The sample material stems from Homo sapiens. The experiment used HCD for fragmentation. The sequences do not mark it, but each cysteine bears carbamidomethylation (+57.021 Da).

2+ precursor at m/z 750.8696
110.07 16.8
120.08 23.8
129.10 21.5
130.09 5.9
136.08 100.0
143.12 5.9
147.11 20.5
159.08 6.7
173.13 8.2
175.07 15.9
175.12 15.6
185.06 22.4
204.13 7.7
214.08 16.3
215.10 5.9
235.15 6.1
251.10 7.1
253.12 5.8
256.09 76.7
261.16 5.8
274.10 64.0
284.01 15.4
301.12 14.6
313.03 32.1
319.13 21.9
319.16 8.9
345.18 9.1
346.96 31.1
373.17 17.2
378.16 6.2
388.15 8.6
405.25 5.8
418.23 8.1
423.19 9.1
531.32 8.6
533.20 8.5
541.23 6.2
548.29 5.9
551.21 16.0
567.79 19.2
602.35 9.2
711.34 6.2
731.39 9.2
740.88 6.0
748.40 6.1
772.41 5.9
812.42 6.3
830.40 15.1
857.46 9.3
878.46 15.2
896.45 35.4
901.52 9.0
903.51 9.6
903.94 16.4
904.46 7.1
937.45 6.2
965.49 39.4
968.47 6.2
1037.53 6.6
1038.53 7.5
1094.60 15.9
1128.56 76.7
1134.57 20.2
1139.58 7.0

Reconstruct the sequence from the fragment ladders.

Precursor record: m/z 750.8696 | charge 2+ | neutral mass 1499.725 Da.

y series, read from the C-terminus, beginning at water plus a proton (19.018):
y1 147.11: +128.09 = K
y2 204.13: +57.02 = G
y3 319.16: +115.03 = D
y4 418.23: +99.07 = V
y6 602.35: +184.12 = possibly A + L/I (order not shown)
y7 731.39: +129.04 = E
y8 878.46: +147.07 = F
y9 965.49: +87.03 = S
y10 1128.56: +163.07 = Y
Subtract the last y ion from the whole peptide (MH+): 372.17 = maybe W + W

From the N-terminus, the b series, with one proton (1.007) as its origin:
b 274.10: +273.09 = possibly S + W (order not shown)
b 373.17: +99.07 = V

From these steps alone: [273.09]VYSFE[184.12]VDGK.

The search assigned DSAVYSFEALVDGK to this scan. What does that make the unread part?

DSA accounts for the 273.09 gap (calc. 273.096).
AL accounts for the 184.12 gap (calc. 184.121).
The whole peptide comes to 1499.714 Da, against 1499.725 measured.

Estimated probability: 99%
Assignments: Y immonium at 136.08, b3-H2O at 256.09, y10 at 1128.56, b3 at 274.10, y9 at 965.49, F immonium at 120.08, b2-H2O at 185.06, y1-H2O at 129.10, y1 at 147.11, b4 at 373.17, a2 at 175.07, y8 at 878.46, y6 at 602.35, y7 at 731.39, a4 at 345.18, y3 at 319.16, y4 at 418.23, y2 at 204.13, internal-YS at 251.10, internal-SA at 159.08, y1-NH3 at 130.09, internal-VD at 215.10